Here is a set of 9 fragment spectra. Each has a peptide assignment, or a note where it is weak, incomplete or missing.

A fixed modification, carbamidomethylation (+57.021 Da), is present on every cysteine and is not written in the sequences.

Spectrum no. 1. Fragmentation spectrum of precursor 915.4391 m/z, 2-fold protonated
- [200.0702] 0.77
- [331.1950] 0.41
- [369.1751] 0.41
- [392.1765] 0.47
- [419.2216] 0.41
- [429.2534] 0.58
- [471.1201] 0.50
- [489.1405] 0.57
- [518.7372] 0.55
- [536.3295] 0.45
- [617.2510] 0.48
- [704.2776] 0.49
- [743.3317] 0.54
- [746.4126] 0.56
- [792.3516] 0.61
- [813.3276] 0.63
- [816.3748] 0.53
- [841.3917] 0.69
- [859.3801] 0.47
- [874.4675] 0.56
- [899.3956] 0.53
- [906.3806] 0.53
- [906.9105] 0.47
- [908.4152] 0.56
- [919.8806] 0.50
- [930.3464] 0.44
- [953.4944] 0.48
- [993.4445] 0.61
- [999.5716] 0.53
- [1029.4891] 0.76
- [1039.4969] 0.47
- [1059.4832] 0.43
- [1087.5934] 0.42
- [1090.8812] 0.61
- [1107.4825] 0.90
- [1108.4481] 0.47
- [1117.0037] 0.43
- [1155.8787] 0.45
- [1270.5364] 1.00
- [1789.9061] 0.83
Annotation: 429.2534 [b4-H2O] | 792.3516 [y7] | 906.9105 [precursor-NH3^2] | 1107.4825 [y10] | 1270.5364 [y11]
Interpretation: FLSVIYDAEVCAASER
Probability correct: 60%
Neutral mass: 1828.864 Da

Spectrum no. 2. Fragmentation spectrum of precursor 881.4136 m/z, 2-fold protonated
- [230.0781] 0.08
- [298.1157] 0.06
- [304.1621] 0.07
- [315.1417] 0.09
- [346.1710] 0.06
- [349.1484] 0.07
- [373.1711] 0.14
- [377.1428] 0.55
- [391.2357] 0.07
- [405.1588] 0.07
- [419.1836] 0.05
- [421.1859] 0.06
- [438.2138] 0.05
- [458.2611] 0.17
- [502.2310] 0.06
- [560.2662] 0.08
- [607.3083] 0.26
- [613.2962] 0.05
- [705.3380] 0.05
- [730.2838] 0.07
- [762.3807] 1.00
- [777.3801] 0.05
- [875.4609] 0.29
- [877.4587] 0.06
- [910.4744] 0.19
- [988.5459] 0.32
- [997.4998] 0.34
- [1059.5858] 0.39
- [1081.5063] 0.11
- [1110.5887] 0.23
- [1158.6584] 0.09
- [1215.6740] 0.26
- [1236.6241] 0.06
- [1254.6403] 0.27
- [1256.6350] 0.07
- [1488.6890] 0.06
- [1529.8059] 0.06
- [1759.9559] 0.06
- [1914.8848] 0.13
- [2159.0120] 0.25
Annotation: 230.0781 [b2] | 349.1484 [a3] | 373.1711 [int GVSE] | 377.1428 [b3] | 391.2357 [y3] | 607.3083 [y5] | 910.4744 [y8] | 997.4998 [y9] | 1110.5887 [y10] | 1236.6241 [y12-H2O] | 1254.6403 [y12]
Interpretation: NDFMGSLSFGVSELMK
Probability correct: 99%
Precursor mass error: +0.7 ppm
Bond coverage: 8 of 15
Neutral mass: 1760.813 Da

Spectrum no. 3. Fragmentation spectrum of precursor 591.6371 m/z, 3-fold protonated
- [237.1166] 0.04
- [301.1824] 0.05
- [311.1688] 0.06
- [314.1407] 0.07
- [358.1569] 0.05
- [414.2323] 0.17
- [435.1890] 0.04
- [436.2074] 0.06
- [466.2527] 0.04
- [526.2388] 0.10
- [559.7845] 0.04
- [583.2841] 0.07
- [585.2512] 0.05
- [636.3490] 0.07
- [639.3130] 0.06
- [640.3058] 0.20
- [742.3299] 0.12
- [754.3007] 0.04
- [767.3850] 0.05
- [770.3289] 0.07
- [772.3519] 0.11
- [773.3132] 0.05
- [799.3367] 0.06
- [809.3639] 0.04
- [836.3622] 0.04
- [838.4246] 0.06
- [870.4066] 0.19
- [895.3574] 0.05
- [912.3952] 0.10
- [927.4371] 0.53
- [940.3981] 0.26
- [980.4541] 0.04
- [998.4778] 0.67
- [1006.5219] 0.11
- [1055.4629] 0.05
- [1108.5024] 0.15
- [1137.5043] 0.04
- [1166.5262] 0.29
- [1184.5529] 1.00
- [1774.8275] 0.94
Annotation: 358.1569 [b3] | 466.2527 [y4] | 526.2388 [b5] | 636.3490 [y6] | 639.3130 [b6] | 767.3850 [b7] | 1006.5219 [y9]
Interpretation: HGYPALQPCLVAHPGR
Probability correct: 90%
Precursor mass error: -2.6 ppm
Bond coverage: 6 of 15
Neutral mass: 1771.889 Da

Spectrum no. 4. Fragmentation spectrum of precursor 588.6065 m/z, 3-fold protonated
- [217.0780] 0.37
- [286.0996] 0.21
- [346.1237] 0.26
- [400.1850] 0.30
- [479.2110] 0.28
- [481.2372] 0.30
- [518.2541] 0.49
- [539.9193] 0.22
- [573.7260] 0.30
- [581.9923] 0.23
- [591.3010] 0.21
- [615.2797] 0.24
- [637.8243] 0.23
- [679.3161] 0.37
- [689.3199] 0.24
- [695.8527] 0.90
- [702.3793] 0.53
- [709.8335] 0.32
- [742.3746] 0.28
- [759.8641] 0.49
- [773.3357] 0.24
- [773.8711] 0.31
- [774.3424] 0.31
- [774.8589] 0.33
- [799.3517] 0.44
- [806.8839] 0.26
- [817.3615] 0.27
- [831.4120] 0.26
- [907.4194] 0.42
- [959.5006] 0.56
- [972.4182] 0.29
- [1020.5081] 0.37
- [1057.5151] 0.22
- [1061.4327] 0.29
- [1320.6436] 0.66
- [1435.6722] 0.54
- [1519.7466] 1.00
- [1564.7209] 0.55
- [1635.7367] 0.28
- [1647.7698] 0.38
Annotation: 400.1850 [int DIGN] | 679.3161 [y6] | 709.8335 [y13-NH3^2] | 773.8711 [y14-H2O^2] | 774.3424 [y14-NH3^2] | 907.4194 [y8] | 972.4182 [b10] | 1020.5081 [y9] | 1320.6436 [y12] | 1435.6722 [y13] | 1564.7209 [y14] | 1635.7367 [y15]
Interpretation: GAAEDGDKLDIGNTEMK
Probability correct: 95%
Precursor mass error: -3.8 ppm
Bond coverage: 8 of 16
Neutral mass: 1762.798 Da

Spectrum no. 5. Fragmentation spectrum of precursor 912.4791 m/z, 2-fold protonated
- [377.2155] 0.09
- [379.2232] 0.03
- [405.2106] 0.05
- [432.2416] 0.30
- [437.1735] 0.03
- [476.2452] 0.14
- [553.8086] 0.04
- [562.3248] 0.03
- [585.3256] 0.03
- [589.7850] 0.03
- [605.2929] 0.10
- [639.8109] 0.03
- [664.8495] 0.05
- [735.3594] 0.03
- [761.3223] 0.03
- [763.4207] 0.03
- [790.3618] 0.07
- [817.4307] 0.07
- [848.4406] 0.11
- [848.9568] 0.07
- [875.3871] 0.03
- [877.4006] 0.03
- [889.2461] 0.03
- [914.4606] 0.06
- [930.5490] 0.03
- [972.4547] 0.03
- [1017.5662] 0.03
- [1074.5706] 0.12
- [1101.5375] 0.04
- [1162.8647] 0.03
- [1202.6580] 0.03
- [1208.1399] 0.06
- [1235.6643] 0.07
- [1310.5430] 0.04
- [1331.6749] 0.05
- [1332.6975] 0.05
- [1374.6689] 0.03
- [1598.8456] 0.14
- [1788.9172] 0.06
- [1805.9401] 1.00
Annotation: 405.2106 [b4-NH3] | 432.2416 [y4] | 476.2452 [b5-NH3] | 605.2929 [b6-NH3] | 790.3618 [b8-NH3] | 817.4307 [y8] | 848.4406 [y17^2] | 877.4006 [b9-NH3] | 1017.5662 [y10] | 1074.5706 [y11] | 1202.6580 [y12] | 1331.6749 [y13] | 1374.6689 [b14-H2O] | 1598.8456 [y16]
Interpretation: QPPVAEQGSLSGQLPSTK
Probability correct: 90%
Precursor mass error: +0.6 ppm
Bond coverage: 8 of 17
Neutral mass: 1822.944 Da

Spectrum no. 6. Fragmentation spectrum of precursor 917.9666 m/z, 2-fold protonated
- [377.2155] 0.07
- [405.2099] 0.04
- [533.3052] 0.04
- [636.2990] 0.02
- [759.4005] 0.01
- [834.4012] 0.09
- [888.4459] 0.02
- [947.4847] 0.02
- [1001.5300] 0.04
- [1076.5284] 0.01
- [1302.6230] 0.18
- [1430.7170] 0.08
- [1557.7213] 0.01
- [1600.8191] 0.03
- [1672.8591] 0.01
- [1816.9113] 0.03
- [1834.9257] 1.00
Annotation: 377.2155 [a4] | 405.2099 [b4] | 533.3052 [b5] | 636.2990 [y5] | 759.4005 [b7] | 834.4012 [y7] | 888.4459 [b8] | 947.4847 [y8] | 1001.5300 [b9] | 1076.5284 [y9] | 1302.6230 [y11] | 1430.7170 [y12] | 1557.7213 [b14-H2O] | 1600.8191 [y14] | 1834.9257 [precursor]
Interpretation: YAGLKPEELPTCESLK
Probability correct: 90%
Precursor mass error: +0.2 ppm
Bond coverage: 7 of 15
Neutral mass: 1833.919 Da

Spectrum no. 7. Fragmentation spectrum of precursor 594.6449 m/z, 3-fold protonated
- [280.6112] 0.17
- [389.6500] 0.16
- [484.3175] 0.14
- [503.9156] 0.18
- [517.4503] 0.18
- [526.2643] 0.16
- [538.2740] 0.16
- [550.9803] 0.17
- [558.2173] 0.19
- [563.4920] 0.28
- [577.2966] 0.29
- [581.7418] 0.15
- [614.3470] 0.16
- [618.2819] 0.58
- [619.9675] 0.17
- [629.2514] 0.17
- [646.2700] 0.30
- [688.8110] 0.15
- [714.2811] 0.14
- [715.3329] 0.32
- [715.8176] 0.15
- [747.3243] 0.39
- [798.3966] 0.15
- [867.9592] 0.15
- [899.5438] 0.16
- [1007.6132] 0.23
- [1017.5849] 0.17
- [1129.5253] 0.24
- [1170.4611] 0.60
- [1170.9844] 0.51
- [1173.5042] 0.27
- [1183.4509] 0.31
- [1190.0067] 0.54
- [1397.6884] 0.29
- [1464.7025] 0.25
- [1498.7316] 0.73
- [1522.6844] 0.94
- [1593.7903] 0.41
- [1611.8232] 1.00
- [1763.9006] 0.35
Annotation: 629.2514 [y5-NH3] | 646.2700 [y5] | 747.3243 [y6] | 1017.5849 [b9-H2O] | 1397.6884 [y11] | 1498.7316 [y12] | 1593.7903 [y13-H2O] | 1611.8232 [y13]
Interpretation: GLLTLRPFHTHSCSR
Probability correct: 90%
Precursor mass error: -1.5 ppm
Bond coverage: 5 of 14
Neutral mass: 1780.913 Da

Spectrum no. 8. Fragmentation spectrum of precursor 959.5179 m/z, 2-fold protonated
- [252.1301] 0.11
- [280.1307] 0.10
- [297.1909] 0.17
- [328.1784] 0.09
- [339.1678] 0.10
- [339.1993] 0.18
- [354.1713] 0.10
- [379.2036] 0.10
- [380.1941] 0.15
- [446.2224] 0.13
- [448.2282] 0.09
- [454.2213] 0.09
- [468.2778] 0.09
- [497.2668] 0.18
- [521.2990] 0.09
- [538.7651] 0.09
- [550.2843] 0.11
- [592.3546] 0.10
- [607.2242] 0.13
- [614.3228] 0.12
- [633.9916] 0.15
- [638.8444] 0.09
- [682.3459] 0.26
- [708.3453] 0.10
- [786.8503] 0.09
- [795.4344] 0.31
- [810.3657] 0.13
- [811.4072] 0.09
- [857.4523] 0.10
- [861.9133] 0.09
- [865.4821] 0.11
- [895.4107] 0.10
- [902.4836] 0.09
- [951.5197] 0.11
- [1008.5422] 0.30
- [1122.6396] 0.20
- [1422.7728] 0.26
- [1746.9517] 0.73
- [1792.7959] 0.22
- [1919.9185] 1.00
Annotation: 252.1301 [b3-H2O] | 379.2036 [y3] | 380.1941 [b4-H2O] | 497.2668 [b5] | 682.3459 [y6] | 795.4344 [y7] | 1008.5422 [y9]
Interpretation: ATPQVTQALNVLTTTFGR
Probability correct: 90%
Precursor mass error: -5.6 ppm
Bond coverage: 5 of 17
Neutral mass: 1917.021 Da

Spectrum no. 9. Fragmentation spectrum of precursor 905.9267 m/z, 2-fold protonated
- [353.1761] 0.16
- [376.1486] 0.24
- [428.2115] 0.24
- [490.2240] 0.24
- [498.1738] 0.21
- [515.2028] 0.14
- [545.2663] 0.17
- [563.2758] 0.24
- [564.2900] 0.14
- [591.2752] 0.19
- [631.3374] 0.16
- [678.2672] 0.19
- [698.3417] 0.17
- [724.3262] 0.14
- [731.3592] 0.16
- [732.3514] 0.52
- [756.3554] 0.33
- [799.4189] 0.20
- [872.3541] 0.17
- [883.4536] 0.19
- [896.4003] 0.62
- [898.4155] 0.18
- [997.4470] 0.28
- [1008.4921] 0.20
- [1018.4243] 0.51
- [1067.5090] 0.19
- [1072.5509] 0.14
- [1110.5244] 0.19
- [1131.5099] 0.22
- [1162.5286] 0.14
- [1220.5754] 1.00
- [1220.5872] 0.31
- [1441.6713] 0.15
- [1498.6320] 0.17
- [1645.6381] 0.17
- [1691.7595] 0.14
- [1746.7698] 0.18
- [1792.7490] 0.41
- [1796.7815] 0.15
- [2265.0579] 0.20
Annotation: 376.1486 [int YPD] | 428.2115 [b4] | 490.2240 [y4] | 591.2752 [b5] | 731.3592 [int PDYILE] | 732.3514 [y6] | 1008.4921 [y8] | 1220.5754 [y10]
Interpretation: EQIGYPDYILEDNNK
Probability correct: 90%
Precursor mass error: -1.8 ppm
Bond coverage: 5 of 14
Neutral mass: 1809.839 Da

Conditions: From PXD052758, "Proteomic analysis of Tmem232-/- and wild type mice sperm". The material is from Mus musculus. Digestion was done with trypsin. Instrument of acquisition: timsTOF Pro. These are deconvoluted peaks, so an ion of higher charge, the precursor included, can appear at its 1+ m/z.